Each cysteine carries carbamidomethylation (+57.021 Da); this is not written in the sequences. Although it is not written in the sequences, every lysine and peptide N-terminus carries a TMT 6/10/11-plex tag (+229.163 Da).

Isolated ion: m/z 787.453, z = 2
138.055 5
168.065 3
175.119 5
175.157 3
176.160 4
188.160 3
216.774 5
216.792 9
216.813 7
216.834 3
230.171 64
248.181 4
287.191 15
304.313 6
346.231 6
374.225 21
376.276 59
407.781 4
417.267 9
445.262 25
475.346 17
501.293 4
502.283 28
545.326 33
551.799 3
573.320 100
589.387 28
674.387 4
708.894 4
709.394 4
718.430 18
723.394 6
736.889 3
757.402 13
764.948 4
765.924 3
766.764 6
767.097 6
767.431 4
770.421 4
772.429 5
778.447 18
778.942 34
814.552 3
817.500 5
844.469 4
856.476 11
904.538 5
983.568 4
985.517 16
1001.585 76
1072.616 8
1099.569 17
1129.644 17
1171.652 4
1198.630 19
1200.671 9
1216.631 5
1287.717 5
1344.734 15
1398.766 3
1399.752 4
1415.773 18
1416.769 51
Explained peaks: cleaved tag (230.17); b1 (287.19); a2 (346.23); b2 (374.23); y1 (376.28); a3 (417.27); b3 (445.26); y2 (475.35); y7++ (501.29); b4 (502.28); a5 (545.33); b5 (573.32); y3 (589.39); y4 (718.43); b7 (757.40); precursor-H2O++ (778.45); precursor-NH3++ (778.94); y5 (817.50); b8 (856.48); y6 (904.54); y7-H2O (983.57); b9 (985.52); y7 (1001.59); y8 (1072.62); b10 (1099.57); y9 (1129.64); b11 (1198.63); y10 (1200.67); y11 (1287.72)
Candidates:
* GSAGAPSVENVK | confident, 99%
Share of listed intensity explained: 75%
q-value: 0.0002
Protein match: Protein phosphatase 1A (Ppm1a, P20650)
Protein positions: 87-98

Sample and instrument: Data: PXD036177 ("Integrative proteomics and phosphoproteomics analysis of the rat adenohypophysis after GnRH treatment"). The sample originates from Rattus norvegicus. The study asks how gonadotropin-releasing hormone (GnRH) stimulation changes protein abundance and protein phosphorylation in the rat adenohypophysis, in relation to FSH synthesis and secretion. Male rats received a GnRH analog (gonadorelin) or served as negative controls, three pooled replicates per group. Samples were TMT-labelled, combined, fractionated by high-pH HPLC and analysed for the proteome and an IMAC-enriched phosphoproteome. Conditions of this sample: material: adenohypophysis; multiplexed conditions: negative control and GnRH (gonadorelin) treated. The peptides come from proteins digested with trypsin. The fragmentation method was HCD, and the measurements were made on Q Exactive HF.